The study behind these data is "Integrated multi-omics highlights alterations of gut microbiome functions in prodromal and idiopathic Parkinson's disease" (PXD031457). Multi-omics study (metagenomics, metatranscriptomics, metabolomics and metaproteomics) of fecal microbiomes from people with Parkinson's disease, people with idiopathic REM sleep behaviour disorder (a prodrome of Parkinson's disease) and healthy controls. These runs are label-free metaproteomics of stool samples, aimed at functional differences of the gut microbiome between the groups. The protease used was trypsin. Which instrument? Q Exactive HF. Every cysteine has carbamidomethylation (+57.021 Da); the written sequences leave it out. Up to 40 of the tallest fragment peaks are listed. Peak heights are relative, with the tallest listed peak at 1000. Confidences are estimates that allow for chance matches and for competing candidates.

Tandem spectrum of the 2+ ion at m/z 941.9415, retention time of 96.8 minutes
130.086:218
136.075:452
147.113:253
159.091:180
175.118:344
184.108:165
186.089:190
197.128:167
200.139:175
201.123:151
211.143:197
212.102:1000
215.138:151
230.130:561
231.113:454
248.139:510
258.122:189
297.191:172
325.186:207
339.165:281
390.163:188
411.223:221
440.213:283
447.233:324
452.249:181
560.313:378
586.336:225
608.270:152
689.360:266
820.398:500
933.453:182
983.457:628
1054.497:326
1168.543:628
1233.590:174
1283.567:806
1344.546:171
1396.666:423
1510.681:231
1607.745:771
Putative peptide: QFPNIDNAYMELGTNR
Confidence: 0.99
Not ruled out: -
PTMs: none; Elemental formula: C81H123N23O27S; Calculated mass: 1881.8679 Da; Precursor error: +0.3 ppm; Backbone bonds with an ion: 12 of 15; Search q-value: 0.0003; Neutral mass: 1881.868 Da; Residues the ladder does not order: Q1-F2, G13-N15
What each peak is:
- 212.102: PN internal
- 1283.567: y11
- 1607.745: y14
- 983.457: y8
- 1168.543: y10
- 248.139: a2
- 820.398: y7
- 136.075: immonium Y
- 1396.666: y12
- 560.313: y5
- 175.118: y1
- 1054.497: y9
- 447.233: y4
- 440.213: PNID internal
- 689.360: y6
- 1510.681: y13
- 325.186: PNI internal
- 186.089: NA internal
- 258.122: b2-H2O
- 184.108: PN-CO internal